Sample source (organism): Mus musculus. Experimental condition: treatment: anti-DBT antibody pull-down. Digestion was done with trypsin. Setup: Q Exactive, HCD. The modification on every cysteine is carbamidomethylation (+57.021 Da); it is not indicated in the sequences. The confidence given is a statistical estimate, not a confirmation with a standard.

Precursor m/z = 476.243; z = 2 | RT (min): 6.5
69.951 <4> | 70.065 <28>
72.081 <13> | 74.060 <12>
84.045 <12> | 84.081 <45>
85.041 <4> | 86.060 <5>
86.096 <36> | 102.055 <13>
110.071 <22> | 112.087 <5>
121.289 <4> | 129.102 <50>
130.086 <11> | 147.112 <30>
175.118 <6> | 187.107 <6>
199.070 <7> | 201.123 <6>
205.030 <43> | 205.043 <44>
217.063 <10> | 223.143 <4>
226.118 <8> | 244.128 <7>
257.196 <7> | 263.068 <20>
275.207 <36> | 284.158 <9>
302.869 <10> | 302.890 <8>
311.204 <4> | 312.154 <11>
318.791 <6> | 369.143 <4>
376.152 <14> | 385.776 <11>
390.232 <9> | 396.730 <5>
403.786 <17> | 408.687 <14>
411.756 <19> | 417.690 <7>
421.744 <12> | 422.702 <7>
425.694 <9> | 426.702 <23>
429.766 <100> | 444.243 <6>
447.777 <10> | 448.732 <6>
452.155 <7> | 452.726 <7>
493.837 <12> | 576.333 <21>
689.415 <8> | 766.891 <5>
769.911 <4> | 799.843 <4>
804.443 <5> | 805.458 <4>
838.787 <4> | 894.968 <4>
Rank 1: M[+15.9949]DLSVDKK
Confidence in the match: 99%
Mods: oxidation on M1
Intensity explained: 37%
Cleavages seen: 6 of 7
Protein match: Trinucleotide repeat-containing gene 6B protein (Tnrc6b, Q8BKI2)
Residues: 1117-1124
Fragment annotation: y1 (147.112), y2 (275.207), y3 (390.232), y5 (576.333), y6 (689.415), y7 (804.443), b2 (263.068), b3 (376.152), y1-18 (129.102), y1-17 (130.086), y2-18 (257.196), b2-64 (199.070), b3-64 (312.154), p-64^2 (444.243), V immonium (72.081), K-17 immonium (84.081), L/I immonium (86.096)